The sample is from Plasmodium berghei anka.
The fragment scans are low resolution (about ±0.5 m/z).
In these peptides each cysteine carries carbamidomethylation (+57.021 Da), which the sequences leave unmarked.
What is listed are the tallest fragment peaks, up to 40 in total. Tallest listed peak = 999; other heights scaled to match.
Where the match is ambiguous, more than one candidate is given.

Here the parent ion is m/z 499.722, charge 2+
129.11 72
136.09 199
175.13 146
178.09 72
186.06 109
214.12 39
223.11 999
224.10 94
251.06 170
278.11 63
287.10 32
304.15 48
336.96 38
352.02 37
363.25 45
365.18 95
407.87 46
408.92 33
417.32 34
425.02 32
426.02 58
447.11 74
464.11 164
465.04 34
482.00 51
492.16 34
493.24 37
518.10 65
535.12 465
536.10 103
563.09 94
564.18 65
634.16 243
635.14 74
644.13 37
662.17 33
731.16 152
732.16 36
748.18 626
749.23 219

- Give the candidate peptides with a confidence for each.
  SYNVACER
ID confidence: almost certain

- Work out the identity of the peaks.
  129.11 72 none
136.09 199 Y immonium
175.13 146 y_1
178.09 72 none
186.06 109 none
214.12 39 none
223.11 999 a_2
224.10 94 none
251.06 170 b_2
278.11 63 none
287.10 32 y_2-NH3
304.15 48 y_2
336.96 38 none
352.02 37 none
363.25 45 none
365.18 95 b_3
407.87 46 none
408.92 33 none
417.32 34 none
425.02 32 none
426.02 58 none
447.11 74 none
464.11 164 y_3 or b_4
465.04 34 none
482.00 51 none
492.16 34 none
493.24 37 none
518.10 65 none
535.12 465 y_4
536.10 103 y_4 13C
563.09 94 none
564.18 65 none
634.16 243 y_5
635.14 74 y_5 13C
644.13 37 none
662.17 33 none
731.16 152 y_6-NH3
732.16 36 y_6-NH3 13C
748.18 626 y_6
749.23 219 y_6 13C

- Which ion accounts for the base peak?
  The peak at m/z 223.11 belongs to a_2, i.e. the first 2 residues (SY), charge 1+, minus CO.

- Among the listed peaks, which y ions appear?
  y1, y2, y4, y5 and y6.

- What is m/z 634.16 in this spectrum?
  The peak at m/z 634.16 is y_5: the last 5 residues (VACER), charge 1+.